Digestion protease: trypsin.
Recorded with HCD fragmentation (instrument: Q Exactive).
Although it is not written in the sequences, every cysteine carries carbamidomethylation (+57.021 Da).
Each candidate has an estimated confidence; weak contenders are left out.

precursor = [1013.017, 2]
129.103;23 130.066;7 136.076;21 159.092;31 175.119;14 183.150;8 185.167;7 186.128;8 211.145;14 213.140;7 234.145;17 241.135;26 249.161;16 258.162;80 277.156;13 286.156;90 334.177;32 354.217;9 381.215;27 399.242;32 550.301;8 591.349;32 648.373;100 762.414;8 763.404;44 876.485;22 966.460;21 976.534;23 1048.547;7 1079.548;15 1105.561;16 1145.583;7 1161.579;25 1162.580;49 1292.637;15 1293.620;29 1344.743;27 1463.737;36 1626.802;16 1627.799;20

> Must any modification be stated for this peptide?
Yes, modified as follows: deamidation on N13.

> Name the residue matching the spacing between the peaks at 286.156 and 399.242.
Gap: 113.086 | Match: leucine or isoleucine (L/I) | Residue mass: 113.084

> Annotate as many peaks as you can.
y2 +SK = 234.145, y3 +F = 381.215, y5 +PL = 591.349, y6 +G = 648.373, y7 +N[+0.9840] = 763.404, y8 +I = 876.485, y10 +GD = 1048.547, y11 +G = 1105.561, y12 +G = 1162.580, y13 +M = 1293.620, y15 +GL = 1463.737, y16 +Y = 1626.802, b2 +WV = 286.156, b3 +L = 399.242, y1-H2O = 129.103, b16-NH3 = 1627.799, a2 = 258.162, internal-PL-CO = 183.150, internal-PL = 211.145, internal-LY-CO = 249.161, internal-LY = 277.156, internal-LYG = 334.177, Y immonium = 136.076, W immonium = 159.092

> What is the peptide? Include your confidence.
WVLYGLMGGGDIN[+0.9840]GPLFSK
Reliability: 99%